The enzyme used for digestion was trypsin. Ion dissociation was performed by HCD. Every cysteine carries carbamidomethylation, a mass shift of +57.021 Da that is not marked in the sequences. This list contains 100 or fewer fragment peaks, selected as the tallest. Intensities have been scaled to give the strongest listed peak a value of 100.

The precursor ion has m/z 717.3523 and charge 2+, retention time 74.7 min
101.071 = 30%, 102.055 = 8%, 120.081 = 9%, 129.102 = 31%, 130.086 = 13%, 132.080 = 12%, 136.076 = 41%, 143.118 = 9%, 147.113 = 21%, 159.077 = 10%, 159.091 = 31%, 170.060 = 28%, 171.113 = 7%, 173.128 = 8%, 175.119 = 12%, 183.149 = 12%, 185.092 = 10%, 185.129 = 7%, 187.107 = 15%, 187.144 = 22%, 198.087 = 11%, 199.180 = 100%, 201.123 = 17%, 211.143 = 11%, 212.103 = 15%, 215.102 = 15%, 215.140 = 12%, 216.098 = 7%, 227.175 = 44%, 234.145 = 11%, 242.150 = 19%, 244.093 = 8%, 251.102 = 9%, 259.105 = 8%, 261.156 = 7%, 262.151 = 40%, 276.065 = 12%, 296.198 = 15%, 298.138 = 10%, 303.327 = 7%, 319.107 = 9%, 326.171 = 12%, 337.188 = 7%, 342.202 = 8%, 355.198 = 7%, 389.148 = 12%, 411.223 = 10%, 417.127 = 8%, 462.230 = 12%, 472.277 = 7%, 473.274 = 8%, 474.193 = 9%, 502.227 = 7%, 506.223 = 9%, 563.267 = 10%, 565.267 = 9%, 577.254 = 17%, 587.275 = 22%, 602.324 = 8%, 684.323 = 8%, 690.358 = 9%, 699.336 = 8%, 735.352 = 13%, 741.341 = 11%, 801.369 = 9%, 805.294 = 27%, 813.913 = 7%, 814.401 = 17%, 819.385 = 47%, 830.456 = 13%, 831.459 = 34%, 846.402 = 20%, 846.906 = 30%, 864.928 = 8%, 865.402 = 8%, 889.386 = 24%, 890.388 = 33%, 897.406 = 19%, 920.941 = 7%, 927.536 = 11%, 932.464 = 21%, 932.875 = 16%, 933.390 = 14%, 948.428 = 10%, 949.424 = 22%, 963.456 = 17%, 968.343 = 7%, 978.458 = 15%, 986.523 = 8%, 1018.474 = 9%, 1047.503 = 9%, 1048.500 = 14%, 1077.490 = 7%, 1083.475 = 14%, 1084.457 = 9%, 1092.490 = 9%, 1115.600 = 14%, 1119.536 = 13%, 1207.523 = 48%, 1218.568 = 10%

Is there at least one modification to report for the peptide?
Nope.

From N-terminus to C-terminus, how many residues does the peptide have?
Its length is 12 residues.

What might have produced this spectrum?
#1 IIDCIELDNNSK (very strong)

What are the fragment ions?
mz,ion
102.055,imm. E
129.102,y1-H2O
130.086,y1-NH3
147.113,y1
199.180,a2
227.175,b2
234.145,y2
342.202,b3
389.148,IDC internal
462.230,y4
502.227,b4
577.254,y5
801.369,y7-H2O
819.385,y7
932.464,y8
1092.490,y9
1207.523,y10

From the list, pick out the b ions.
b2, b3 and b4.

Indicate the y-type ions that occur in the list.
y1, y2, y4, y5, y7, y8, y9 and y10.

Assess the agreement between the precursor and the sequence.
The theoretical value, m/z 717.3507, yields a relative error of +2.3 ppm.